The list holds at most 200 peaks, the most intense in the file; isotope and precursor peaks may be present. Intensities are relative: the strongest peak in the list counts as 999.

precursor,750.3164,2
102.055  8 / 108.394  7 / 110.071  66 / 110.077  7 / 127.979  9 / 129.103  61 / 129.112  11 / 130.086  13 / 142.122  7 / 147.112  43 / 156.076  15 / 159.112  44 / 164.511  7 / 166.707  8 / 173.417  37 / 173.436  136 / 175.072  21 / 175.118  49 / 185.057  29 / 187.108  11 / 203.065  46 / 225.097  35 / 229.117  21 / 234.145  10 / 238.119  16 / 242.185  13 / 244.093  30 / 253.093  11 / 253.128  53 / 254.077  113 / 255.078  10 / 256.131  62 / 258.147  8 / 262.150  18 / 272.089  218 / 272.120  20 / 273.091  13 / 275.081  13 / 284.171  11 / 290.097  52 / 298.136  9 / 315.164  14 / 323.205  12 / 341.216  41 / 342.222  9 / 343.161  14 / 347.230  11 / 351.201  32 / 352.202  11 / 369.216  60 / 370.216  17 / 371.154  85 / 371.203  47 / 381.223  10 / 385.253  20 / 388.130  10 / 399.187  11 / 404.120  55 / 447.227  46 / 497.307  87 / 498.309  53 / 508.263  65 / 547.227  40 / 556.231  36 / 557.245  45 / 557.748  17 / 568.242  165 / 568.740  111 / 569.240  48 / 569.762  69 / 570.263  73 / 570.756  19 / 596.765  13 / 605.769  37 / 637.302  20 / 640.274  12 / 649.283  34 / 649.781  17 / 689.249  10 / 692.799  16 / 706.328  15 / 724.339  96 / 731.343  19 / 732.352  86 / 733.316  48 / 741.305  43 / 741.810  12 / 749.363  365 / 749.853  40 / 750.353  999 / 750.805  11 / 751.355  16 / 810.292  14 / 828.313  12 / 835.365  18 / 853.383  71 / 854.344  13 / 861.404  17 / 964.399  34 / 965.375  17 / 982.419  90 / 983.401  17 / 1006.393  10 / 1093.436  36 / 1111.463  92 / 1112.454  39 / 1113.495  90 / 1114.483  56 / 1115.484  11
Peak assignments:
- b3-18, 272.089
- y6, 724.339
- y9, 1111.463
- y8, 982.419
- b4-18, 371.154
- y7, 853.383
- immonium H, 110.071
- y4, 508.263
- y1-18, 129.103
- b3, 290.097
- y3, 371.203
- b2, 203.065
- internal-SV-28, 159.112
- parent-18^2, 741.305
- y1, 147.112
- y9-18^2, 547.227
- y10^2, 605.769
- y9^2, 556.231
- internal-HS, 225.097
- y11^2, 649.283
- b2-18, 185.057
- a2, 175.072
- internal-VE, 229.117
- y5, 637.302
- y7-18, 835.365
- y11^2 13C, 649.781
- y12^2, 692.799
- y6-18, 706.328
- b3-18 13C, 273.091
- y1-17, 130.086
- y10-18^2, 596.765
- parent-18^2 13C, 741.810
- y11-18^2, 640.274
- y2, 284.171
- internal-SV, 187.108
- internal-EEE, 388.130
- immonium E, 102.055
Best candidate: DSSVEEESEHSHK (very strong, 99%)
Modifications: none
Chemical formula: C59H90N18O28
Calculated mass: 1498.6172 Da
Share of listed intensity explained: 30%
Backbone bonds with an ion: 12 of 12
Measured neutral mass: 1498.618 Da
Residues the ladder does not order: none

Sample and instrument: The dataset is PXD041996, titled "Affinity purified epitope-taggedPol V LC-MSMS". Species sampled: Arabidopsis thaliana. The sample: strain: T87 cell line; material: cultured cells; genotype: stably expressing 3xFLAG-10xHis-NRPE1 and GFP; extract: anti-FLAG affinity purified Pol V complex; medium: JPL3 medium. Protease for the digest: trypsin. Instrument: Q Exactive; fragmentation: HCD.